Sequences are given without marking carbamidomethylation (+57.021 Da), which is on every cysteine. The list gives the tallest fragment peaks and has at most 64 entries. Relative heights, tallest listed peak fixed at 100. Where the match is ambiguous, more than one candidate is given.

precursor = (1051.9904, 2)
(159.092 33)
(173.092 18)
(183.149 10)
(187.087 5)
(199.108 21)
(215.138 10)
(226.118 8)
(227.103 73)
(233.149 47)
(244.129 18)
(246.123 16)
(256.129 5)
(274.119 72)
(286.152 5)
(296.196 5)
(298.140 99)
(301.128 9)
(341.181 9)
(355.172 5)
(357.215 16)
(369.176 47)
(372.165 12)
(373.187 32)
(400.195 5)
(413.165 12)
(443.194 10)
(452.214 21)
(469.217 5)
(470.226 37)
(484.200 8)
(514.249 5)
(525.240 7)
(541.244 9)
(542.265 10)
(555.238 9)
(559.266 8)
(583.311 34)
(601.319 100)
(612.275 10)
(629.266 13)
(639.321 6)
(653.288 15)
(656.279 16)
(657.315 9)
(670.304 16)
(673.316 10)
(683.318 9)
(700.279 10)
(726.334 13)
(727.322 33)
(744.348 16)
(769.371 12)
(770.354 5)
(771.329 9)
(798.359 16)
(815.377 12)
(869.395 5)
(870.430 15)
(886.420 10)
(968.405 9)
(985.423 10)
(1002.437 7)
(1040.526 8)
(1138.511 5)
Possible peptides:
- SWVWNAAADVSEGEPEAATL, 0.90
Molecular formula: C93H135N23O33 | Calculated mass: 2101.9593 Da | Bond coverage: 9 of 19 | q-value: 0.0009 | Specificity: one end was not made by the enzyme | Order not fixed by the main ion series: S1-W2, D9-E14, P15-A18, T19-L20
Ion assignments: 159.092 [imm W], 173.092 [internal AT], 199.108 [internal EP-CO], 215.138 [y2-H2O], 226.118 [internal AAT-H2O], 227.103 [internal EP], 233.149 [y2], 244.129 [internal AAT], 246.123 [a2], 274.119 [b2], 298.140 [internal PEA], 301.128 [internal WN], 355.172 [b3-H2O], 357.215 [y4-H2O], 369.176 [internal PEAA], 372.165 [internal WNA], 373.187 [b3], 400.195 [internal VWN], 413.165 [internal EGEP], 470.226 [internal PEAAT], 559.266 [b4], 583.311 [y6-H2O], 601.319 [y6], 656.279 [b5-NH3], 673.316 [b5], 726.334 [b6-H2O], 727.322 [b6-NH3], 744.348 [b6], 769.371 [y8-H2O], 798.359 [b7-NH3], 815.377 [b7], 869.395 [b8-NH3], 886.420 [b8]

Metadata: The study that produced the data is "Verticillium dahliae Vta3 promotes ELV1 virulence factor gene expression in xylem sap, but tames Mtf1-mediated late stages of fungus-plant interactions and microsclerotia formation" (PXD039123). The sample originates from Verticillium dahliae JR2. Sample details: strain: JR2; material: mycelium; medium: potato dextrose medium; time: 5 days growth; extract: GFP-Trap pull-down eluate. The proteins were cleaved with trypsin. The instrument was Q Exactive HF. Fragment peaks have been charge-reduced to 1+ wherever their charge could be determined.